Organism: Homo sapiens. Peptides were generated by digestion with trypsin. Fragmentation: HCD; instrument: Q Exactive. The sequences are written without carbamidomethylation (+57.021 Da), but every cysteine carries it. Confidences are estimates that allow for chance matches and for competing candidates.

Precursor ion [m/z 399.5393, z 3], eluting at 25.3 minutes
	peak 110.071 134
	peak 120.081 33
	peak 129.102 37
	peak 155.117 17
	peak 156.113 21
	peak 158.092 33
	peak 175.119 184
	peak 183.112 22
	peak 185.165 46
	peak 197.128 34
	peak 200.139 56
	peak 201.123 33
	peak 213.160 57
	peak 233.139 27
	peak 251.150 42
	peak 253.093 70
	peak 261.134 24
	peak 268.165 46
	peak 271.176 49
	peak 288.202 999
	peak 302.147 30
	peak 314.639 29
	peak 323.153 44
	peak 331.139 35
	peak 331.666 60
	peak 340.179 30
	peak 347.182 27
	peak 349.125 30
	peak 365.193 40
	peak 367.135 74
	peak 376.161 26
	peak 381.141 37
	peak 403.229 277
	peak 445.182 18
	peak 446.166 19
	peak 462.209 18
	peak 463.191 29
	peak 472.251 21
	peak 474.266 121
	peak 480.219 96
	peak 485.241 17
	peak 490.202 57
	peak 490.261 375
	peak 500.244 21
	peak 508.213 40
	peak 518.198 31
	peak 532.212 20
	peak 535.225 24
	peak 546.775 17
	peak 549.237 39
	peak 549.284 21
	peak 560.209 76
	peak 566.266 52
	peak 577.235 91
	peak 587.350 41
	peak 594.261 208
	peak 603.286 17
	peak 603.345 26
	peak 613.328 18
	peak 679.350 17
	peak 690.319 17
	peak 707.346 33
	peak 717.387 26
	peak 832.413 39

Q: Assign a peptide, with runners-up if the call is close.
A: NLHDNLSDLR 99%

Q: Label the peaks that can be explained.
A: {"y2": 288.202, "y4": 490.261, "y3": 403.229, "b5": 594.261, "y1": 175.119, "imm(H)": 110.071, "b4": 480.219, "b5-NH3": 577.235, "internal HDN": 367.135, "internal HD": 253.093, "a2": 200.139, "a5": 566.266, "y2-NH3": 271.176, "internal LH": 251.150, "b3": 365.193, "y7": 832.413, "b6": 707.346, "internal LS": 201.123, "y1-NH3": 158.092, "b4-NH3": 463.191, "b3-H2O": 347.182, "y6": 717.387, "y5": 603.345, "internal LS-H2O": 183.112, "y4-H2O": 472.251, "b4-H2O": 462.209, "y8++": 485.241, "b6-NH3": 690.319, "a6": 679.350}

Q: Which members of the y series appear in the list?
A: y1, y2, y3, y4, y5, y6, y7 and y8.

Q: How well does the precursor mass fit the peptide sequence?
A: The calculated m/z is 399.5388, so the error is +1.3 ppm.

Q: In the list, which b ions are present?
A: b3, b4, b5 and b6.

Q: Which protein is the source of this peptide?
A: 5-oxoprolinase (OPLAH, O14841), residues 915 to 924.